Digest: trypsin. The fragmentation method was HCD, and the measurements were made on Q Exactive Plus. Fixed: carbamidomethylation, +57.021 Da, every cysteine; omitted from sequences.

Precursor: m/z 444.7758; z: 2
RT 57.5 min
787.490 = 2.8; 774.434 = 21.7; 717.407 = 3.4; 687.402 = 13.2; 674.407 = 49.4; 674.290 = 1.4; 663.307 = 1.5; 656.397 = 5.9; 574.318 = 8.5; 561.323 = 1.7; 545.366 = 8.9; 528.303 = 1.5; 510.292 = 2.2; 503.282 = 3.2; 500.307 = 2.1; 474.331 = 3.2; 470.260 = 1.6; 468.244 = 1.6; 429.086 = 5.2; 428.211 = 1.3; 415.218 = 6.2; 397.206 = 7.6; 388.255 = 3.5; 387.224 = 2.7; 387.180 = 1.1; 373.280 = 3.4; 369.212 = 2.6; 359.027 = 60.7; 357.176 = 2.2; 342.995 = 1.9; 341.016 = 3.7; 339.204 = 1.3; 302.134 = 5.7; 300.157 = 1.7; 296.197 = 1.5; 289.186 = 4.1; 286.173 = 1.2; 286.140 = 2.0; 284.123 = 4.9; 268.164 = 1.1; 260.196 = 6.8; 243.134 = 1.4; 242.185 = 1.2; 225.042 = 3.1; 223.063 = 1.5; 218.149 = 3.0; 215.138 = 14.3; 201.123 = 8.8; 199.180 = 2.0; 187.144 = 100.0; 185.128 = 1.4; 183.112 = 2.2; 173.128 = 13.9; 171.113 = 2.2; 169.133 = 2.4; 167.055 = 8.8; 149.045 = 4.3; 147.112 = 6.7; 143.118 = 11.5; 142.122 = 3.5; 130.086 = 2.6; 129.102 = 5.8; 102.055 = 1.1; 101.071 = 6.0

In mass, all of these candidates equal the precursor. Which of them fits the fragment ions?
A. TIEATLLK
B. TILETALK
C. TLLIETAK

Which one? A, TIEATLLK. Matched ions (b and y): 9 for A, 6 for B and 6 for C.

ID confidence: almost certain
Peak labels: 147.112 y1 +K, 260.196 y2 +L, 373.280 y3 +L, 474.331 y4 +T, 545.366 y5 +A, 674.407 y6 +E, 787.490 y7 +I, 215.138 b2 +TI, 415.218 b4 +EA, 129.102 y1-18, 130.086 y1-17, 242.185 y2-18, 656.397 y6-18, 397.206 b4-18, 187.144 a2, 387.224 a4, 243.134 internal IE, 268.164 internal ATL-18, 284.123 internal EAT-18, 286.173 internal ATL, 302.134 internal EAT, 102.055 Imm-E
Likely co-fragmented peptide: ISLADVAAK/2 at m/z 444.26, with 201.123 b2, 218.149 y2, 289.186 y3, 388.255 y4, 503.282 y5, 574.318 y6, 687.402 y7, 774.434 y8